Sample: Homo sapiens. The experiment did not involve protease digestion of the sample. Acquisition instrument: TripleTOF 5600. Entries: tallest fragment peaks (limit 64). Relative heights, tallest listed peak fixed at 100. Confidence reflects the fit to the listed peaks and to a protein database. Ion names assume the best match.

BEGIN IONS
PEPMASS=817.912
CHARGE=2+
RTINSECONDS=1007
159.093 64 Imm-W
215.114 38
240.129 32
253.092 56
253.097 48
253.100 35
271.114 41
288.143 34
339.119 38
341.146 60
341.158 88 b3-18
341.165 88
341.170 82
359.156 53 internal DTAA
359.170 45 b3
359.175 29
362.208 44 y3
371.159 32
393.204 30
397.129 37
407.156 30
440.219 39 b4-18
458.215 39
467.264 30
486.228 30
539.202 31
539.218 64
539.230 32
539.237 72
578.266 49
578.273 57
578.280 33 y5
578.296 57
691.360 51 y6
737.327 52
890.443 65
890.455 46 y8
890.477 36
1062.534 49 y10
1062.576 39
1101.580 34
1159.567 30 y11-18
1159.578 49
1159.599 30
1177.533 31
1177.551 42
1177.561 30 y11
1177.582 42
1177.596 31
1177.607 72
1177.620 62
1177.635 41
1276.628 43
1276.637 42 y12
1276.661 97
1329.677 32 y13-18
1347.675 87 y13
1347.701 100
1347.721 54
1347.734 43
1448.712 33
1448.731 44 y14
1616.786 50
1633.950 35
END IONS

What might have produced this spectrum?
WTAVDTAAQISEQKS
Estimated probability: 99%
Close rivals: none